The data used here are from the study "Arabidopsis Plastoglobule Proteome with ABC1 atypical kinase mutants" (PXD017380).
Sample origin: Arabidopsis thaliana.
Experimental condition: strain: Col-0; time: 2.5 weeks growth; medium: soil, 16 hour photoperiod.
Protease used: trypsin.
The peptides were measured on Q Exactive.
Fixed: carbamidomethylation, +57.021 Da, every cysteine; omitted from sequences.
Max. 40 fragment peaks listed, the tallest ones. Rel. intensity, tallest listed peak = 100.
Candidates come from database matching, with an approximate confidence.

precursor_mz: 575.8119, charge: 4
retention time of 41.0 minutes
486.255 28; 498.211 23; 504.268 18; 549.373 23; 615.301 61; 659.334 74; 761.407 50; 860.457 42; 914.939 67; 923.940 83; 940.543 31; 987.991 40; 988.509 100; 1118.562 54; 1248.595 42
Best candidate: IIVKEVEEIEEEVEKEVEK (fairly confident, 90%)
Mods: none; Molecular formula: C101H170N22O38; Calculated monoisotopic mass: 2299.2046 Da; Precursor error: +6.0 ppm; Bond coverage: 7 of 18; Precursor neutral mass: 2299.218 Da; Order taken from the database: I1-V3, E5-E8, I9-E10, E14-K15, E16-K19
Ions assigned:
486.26 y4-18
504.27 y4
615.30 y10-18^2+
761.41 y6
860.46 y7
914.94 y15-18^2+
923.94 y15^2+
940.54 b8
987.99 y16^2+
1118.56 y9